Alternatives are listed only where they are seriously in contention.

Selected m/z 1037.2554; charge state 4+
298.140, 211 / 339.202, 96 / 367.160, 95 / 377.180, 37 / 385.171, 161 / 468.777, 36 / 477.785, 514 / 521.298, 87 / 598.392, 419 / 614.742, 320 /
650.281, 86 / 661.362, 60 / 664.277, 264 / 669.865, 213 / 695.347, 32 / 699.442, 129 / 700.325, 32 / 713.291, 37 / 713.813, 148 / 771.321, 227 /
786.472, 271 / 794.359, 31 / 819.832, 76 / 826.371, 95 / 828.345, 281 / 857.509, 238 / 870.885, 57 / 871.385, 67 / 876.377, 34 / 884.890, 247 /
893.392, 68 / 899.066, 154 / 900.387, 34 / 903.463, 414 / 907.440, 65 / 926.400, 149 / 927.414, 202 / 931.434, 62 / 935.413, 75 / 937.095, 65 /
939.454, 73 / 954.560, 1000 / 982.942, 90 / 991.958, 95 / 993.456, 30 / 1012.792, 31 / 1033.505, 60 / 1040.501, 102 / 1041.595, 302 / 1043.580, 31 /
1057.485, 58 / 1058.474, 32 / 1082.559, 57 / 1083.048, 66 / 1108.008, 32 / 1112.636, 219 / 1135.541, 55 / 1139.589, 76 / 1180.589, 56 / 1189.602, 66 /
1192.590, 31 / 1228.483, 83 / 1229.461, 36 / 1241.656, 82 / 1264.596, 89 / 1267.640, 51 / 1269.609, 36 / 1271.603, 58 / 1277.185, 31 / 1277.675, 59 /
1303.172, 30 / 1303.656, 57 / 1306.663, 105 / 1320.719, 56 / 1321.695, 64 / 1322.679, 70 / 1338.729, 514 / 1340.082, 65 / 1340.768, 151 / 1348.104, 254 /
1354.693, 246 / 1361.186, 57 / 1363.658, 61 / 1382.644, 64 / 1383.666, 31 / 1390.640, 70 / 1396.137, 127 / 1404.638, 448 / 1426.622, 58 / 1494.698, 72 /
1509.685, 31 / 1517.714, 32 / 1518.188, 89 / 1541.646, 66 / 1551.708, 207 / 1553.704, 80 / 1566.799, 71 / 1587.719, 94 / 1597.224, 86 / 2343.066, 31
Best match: SSC[Carbamidomethyl]NYNHHLDVVDNLTLMVEHTDIPEASPASTPQIIK 99%
Modified residues: carbamidomethylation on C3 | Theoretical neutral mass: 4144.9834 Da | Protein: BRCA1-A complex subunit Abraxas 1 (ABRAXAS1, Q6UWZ7) | Species: Homo sapiens | Measured neutral mass: 4144.992 Da
Annotated peaks:
* 298.14 = internal PEA
* 339.20 = internal PQI
* 385.17 = internal PEAS
* 468.78 = y9-H2O 2+
* 477.79 = y9 2+
* 521.30 = y10 2+
* 598.39 = y5
* 614.74 = b10 2+
* 661.36 = y13-NH3 2+
* 664.28 = b11 2+
* 669.87 = y13 2+
* 699.44 = y6
* 713.81 = b12 2+
* 771.32 = b13 2+
* 786.47 = y7
* 819.83 = b14-NH3 2+
* 828.35 = b14 2+
* 857.51 = y8
* 876.38 = b15-NH3 2+
* 884.89 = b15 2+
* 899.07 = b23 3+
* 926.40 = b16-H2O 2+
* 935.41 = b16 2+
* 954.56 = y9
* 982.94 = b17-H2O 2+
* 991.96 = b17 2+
* 1041.60 = y10
* 1057.49 = b18 2+
* 1082.56 = y20 2+
* 1112.64 = y11
* 1189.60 = y22 2+
* 1228.48 = b10
* 1241.66 = y12
* 1303.17 = y24 2+
* 1320.72 = y13-H2O
* 1321.70 = y13-NH3
* 1338.73 = y13
* 1348.10 = b23 2+
* 1396.14 = b24-NH3 2+
* 1404.64 = b24 2+
* 1426.62 = b12
* 1541.65 = b13
* 1587.72 = b28-H2O 2+

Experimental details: Sample: Homo sapiens. Proteolytic enzyme: trypsin. The peptide ions were fragmented by HCD.